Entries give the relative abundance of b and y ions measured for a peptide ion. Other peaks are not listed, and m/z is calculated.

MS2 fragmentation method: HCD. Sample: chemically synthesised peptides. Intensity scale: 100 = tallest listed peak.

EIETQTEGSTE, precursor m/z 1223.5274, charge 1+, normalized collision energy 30
243.134	89	b2
372.177	100	b3
473.224	68	b4
601.283	38	b5
623.252	69	y6
702.330	83	b6

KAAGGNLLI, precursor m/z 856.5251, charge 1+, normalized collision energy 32
200.139	8	b2
271.176	11	b3
385.219	49	b5
499.262	30	b6
612.346	100	b7
725.430	85	b8

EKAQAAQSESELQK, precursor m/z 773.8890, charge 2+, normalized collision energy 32
147.113	31	y1
258.145	70	b2
275.171	35	y2
329.182	70	b3
388.255	36	y3
457.241	18	b4
515.744	1	b10^2+
517.298	14	y4
528.278	13	b5
580.265	5	b11^2+
599.315	10	b6
604.330	38	y5
636.807	4	b12^2+
645.320	4	y12^2+
700.836	5	b13^2+
709.368	38	y13^2+
727.373	13	b7
733.373	19	y6
814.405	5	b8
820.405	71	y7
943.448	8	b9
948.463	44	y8
1019.500	100	y9
1030.480	5	b10
1090.537	92	y10
1159.523	17	b11
1218.596	38	y11
1272.607	23	b12
1289.633	75	y12
1400.665	6	b13

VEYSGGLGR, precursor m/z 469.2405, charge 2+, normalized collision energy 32
175.119	9	y1
229.118	45	b2
232.140	4	y2
273.653	2	y6^2+
345.224	2	y3
355.185	1	y7^2+
392.182	2	b3
402.246	6	y4
459.267	26	y5
546.299	50	y6
709.363	100	y7
838.405	22	y8

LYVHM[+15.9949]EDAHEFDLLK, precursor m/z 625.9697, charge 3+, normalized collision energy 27
147.113	70	y1
187.144	38	y3^2+
260.197	21	y2
277.155	60	b2
373.281	23	y3
376.223	9	b3
451.243	15	y7^2+
486.761	68	y8^2+
513.282	19	b4
544.275	9	y9^2+
608.796	26	y10^2+
621.266	19	b10^2+
635.376	13	y5
682.314	32	y11^2+
750.843	100	y12^2+
752.314	77	b12^2+
764.419	36	y6
800.377	89	y13^2+
808.856	25	b13^2+
865.398	15	b14^2+
881.909	19	y14^2+
901.478	8	y7
904.387	30	b7

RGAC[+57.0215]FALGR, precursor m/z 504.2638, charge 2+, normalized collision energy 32
175.119	67	y1
663.303	67	b6
776.387	67	b7
833.409	67	b8
851.419	100	y8

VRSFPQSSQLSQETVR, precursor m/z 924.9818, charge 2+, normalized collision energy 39
175.119	100	y1
256.177	18	b2
274.187	12	y2
343.209	20	b3
375.235	35	y3
490.277	18	b4
504.278	18	y4
715.389	25	b6
719.368	15	y6
802.421	10	b7
1017.511	22	b9
1047.543	15	y9
1130.595	18	b10
1134.575	32	y10
1262.634	18	y11
1359.686	67	y12
1575.776	12	b14
1593.787	25	y14

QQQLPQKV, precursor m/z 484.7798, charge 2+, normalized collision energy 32
118.086	3	y1
236.150	2	y4^2+
246.181	50	y2
257.124	17	b2
374.240	6	y3
385.183	10	b3
426.240	14	b7^2+
471.293	100	y4
498.267	6	b4
584.377	14	y5
712.435	7	y6
723.378	2	b6
840.494	2	y7

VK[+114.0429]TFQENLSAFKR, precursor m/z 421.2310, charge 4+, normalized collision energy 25
175.119	19	y1
222.134	6	b3^2+
261.163	6	y4^2+
295.668	7	b4^2+
303.214	11	y2
304.679	31	y5^2+
342.214	18	b2
361.221	23	y6^2+
413.888	5	y10^3+
418.243	46	y7^2+
443.261	33	b3
450.282	18	y3
482.764	92	y8^2+
521.319	40	y4
528.283	12	y12^3+
537.783	31	b8^2+
546.793	53	y9^2+
590.330	30	b4
608.352	100	y5
620.328	16	y10^2+
670.852	15	y11^2+
718.388	7	b5
721.436	20	y6
835.478	13	y7

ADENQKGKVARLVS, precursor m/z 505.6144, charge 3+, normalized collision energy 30
106.050	9	y1
187.071	47	b2
316.114	4	b3
322.708	4	y6^2+
386.756	3	y7^2+
415.266	8	y8^2+
430.157	2	b4
436.217	4	b8^2+
474.303	3	y4
479.314	9	y9^2+
485.751	6	b9^2+
543.343	11	y10^2+
545.341	34	y5
558.215	2	b5
600.365	50	y11^2+
644.409	41	y6
664.886	100	y12^2+
705.397	10	b13^2+
722.399	96	y13^2+
772.504	4	y7
829.525	14	y8
871.427	3	b8
957.620	4	y9

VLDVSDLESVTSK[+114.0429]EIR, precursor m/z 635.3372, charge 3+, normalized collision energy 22
175.119	3	y1
213.160	26	b2
288.203	2	y2
328.187	12	b3
417.246	2	y3
424.235	2	y6^2+
427.255	3	b4
514.287	1	b5
517.285	2	y8^2+
581.807	1	y9^2+
638.349	3	y10^2+
659.383	2	y4
695.862	4	y11^2+
739.378	25	y12^2+
746.416	4	y5
788.912	14	y13^2+
846.426	100	y14^2+
902.968	16	y15^2+
946.532	2	y7
1033.564	5	y8
1162.606	3	y9